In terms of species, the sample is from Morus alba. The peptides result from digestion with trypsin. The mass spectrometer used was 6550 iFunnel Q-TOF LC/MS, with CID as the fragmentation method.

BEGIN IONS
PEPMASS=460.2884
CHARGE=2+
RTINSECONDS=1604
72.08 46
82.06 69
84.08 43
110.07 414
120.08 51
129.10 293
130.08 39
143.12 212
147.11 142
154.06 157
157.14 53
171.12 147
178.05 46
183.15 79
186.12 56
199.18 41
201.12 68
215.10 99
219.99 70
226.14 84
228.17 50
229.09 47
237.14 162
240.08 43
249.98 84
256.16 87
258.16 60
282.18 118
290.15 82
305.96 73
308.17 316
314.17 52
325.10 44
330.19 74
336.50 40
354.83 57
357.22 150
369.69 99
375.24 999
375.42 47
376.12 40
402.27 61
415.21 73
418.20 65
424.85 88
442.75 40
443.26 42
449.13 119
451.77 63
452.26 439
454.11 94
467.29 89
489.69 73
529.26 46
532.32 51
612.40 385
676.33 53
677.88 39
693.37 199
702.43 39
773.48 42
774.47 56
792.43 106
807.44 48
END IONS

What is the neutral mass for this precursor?
918.562 Da, found by subtracting 1.00728 from the m/z and multiplying the difference by 2.

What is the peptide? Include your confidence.
AVHPIALAK, high, 95%

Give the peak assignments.
V immonium at 72.08; H immonium at 110.07; y1-H2O at 129.10; a2 at 143.12; y1 at 147.11; b2 at 171.12; y2-NH3 at 201.12; internal ALA at 256.16; b3 at 308.17; y7++ at 375.24; y4 at 402.27; y6 at 612.40; b7 at 702.43; b8 at 773.48

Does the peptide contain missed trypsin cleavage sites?
Zero.

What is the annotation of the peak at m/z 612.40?
m/z 612.40 = y6; the last 6 residues (PIALAK), charge 1+.